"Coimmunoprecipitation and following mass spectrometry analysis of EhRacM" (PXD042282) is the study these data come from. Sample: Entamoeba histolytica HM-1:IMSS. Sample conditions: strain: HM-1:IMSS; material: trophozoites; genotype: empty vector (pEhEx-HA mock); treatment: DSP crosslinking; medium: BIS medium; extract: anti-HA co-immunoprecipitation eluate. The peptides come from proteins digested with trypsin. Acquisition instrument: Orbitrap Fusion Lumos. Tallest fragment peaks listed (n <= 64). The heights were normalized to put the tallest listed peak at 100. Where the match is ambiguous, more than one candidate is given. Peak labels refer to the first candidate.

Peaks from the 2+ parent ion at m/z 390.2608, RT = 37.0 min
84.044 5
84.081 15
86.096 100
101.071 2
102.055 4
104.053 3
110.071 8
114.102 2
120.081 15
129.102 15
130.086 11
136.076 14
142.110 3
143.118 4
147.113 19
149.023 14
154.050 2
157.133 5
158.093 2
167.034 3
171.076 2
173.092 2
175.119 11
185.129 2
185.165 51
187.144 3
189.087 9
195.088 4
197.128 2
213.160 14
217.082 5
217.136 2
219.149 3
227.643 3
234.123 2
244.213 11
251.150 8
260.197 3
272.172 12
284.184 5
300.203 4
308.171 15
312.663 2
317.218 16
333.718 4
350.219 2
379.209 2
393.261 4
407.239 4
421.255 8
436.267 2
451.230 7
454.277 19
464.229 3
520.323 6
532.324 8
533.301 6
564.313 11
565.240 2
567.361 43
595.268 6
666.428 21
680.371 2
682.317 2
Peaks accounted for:
mz,ion
147.113,y1 +K
260.197,y2 +I
317.218,y3 +G
454.277,y4 +H
227.643,y4++
567.361,y5 +L
284.184,y5++
666.428,y6 +V
333.718,y6++
213.160,b2 +LV
520.323,b5 +LHG
129.102,y1-H2O
130.086,y1-NH3
436.267,y4-H2O
185.165,a2
195.088,int(HG)
251.150,int(LH)
308.171,int(LHG)
350.219,int(VLH)
407.239,int(VLHG)
421.255,int(LHGI)
84.081,imm K-NH3
86.096,imm L/I
110.071,imm H
Match: LVLHGIK (99%)
Molecular formula: C37H66N10O8; Precursor error: +0.7 ppm; Share of listed intensity explained: 66%; Bond coverage: 6 of 6; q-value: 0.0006; Precursor neutral mass: 778.507 Da; Order not fixed by the main ion series: none